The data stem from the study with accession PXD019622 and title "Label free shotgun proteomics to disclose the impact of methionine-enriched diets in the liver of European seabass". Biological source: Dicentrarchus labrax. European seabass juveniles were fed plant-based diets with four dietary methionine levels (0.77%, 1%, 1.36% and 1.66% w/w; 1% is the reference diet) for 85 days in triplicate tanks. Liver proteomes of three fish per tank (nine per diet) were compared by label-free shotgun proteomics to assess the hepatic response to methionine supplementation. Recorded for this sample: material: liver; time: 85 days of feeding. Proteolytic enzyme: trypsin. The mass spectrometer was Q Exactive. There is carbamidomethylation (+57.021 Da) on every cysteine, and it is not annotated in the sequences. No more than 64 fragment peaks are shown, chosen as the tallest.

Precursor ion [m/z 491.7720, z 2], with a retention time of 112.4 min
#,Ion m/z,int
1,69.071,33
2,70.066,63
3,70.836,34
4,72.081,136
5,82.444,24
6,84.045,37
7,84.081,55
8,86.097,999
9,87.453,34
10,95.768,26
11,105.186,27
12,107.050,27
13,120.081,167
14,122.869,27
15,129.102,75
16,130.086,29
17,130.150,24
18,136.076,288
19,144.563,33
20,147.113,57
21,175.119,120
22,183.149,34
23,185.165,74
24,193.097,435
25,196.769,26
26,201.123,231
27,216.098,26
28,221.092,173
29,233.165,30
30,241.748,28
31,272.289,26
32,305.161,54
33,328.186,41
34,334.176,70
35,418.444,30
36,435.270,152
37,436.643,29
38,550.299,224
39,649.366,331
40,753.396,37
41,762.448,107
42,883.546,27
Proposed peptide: GYIVDLFR
Confidence: 0.99
PTMs: none; Calculated monoisotopic mass: 981.5284 Da; Mass error: +1.1 ppm; Share of listed intensity explained: 73%; Protein's organism: Dicentrarchus labrax; Observed mass: 981.529 Da; Residues whose order the peaks leave open: G1-Y2, L6-F7
Explained peaks:
72.081 → imm(V)
86.097 → imm(L/I)
120.081 → imm(F)
136.076 → imm(Y)
175.119 → y1
193.097 → a2
221.092 → b2
305.161 → y2-NH3
328.186 → internal IVD
334.176 → b3
435.270 → y3
550.299 → y4
649.366 → y5
762.448 → y6